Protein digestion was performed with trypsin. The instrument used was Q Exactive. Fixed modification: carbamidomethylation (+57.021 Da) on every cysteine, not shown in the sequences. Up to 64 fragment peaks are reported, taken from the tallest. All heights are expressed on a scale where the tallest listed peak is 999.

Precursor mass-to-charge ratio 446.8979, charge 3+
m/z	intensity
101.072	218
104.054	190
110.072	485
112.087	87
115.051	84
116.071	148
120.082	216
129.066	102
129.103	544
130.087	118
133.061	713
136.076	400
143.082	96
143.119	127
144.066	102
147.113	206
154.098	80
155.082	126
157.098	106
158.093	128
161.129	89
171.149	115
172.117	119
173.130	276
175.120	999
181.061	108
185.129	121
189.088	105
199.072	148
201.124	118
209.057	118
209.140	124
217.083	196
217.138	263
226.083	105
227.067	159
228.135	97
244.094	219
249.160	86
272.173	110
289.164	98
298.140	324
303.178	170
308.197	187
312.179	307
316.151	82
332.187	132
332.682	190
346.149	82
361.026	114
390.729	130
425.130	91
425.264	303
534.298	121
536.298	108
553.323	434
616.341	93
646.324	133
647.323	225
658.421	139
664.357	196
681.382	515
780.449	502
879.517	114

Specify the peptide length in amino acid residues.
The peptide has 11 residues.

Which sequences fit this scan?
DQDTVVQQLHR [almost certain]

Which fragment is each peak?
101.07 Imm-Q
110.07 Imm-H
112.09 Imm-R-NH3
158.09 y1-NH3
175.12 y1
226.08 b2-H2O
227.07 b2-NH3
244.09 b2
298.14 int(DTV-H2O)
312.18 y2
316.15 int(DTV)
332.68 y5-NH3²⁺
390.73 y6²⁺
425.26 y3
536.30 y4-NH3
553.32 y4
664.36 y5-NH3
681.38 y5
780.45 y6
879.52 y7

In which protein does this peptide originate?
Chromatin remodelling complex ATPase chain ISW1 (crf4-1, Q7RXH5), residues 378 to 388.